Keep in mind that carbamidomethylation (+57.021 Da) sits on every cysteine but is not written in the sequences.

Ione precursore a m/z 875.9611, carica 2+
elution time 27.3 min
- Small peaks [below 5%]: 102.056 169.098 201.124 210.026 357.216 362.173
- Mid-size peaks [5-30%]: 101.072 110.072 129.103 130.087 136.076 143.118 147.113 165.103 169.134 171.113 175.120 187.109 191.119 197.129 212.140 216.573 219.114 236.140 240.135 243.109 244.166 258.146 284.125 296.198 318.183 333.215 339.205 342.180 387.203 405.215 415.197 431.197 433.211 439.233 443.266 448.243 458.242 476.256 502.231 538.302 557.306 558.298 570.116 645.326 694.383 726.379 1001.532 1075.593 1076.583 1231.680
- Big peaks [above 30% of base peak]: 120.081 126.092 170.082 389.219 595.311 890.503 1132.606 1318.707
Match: AFK[Malonyl]SVGGQPVVFDSVK, firm
PTMs: malonylation on K3
Molecular formula: C80H123N19O25
Monoisotopic mass: 1749.8938 Da
Mass error: +7.9 ppm
Share of listed intensity explained: 57%
Cleavages seen: 11 of 15
Observed mass: 1749.908 Da
Residues the ladder does not order: A1-F2, G7-Q8, P9-V10, S14-V15
Fragment annotation:
101.072 → imm Q
120.081 → imm F
129.103 → y1-H2O
130.087 → y1-NH3
147.113 → y1
169.098 → int SV-H2O
169.134 → int PV-CO
187.109 → int SV
191.119 → a2
197.129 → int PV
219.114 → b2
243.109 → int GGQ
296.198 → int PVV
333.215 → y3
342.180 → int VGGQ
362.173 → int FK[Malonyl]
405.215 → a3
415.197 → b3-H2O
433.211 → b3
443.266 → int PVVF
448.243 → y4
502.231 → b4-H2O
558.298 → y11-NH3++
595.311 → y5
645.326 → int PVVFDS
694.383 → y6
890.503 → y8
1001.532 → y9-NH3
1075.593 → y10
1076.583 → y10 M+1
1132.606 → y11
1231.680 → y12
1318.707 → y13

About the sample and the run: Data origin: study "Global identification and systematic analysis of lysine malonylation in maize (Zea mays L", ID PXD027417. Origin (species): Zea mays. Qualitative survey of lysine malonylation in maize young leaves. Leaf protein pooled from three plants was digested, fractionated and enriched with an anti-malonyllysine antibody, then analysed by LC-MS/MS to map malonylation sites; there is no comparison between conditions. Conditions of this sample: strain: Qingnong-11; material: young leaves; time: four-leaf stage; setting: greenhouse, 25 °C; extract: anti-malonyllysine antibody enrichment of tryptic peptides. Digestion protease: trypsin. MS2 spectra: HCD, acquired on Q Exactive Plus.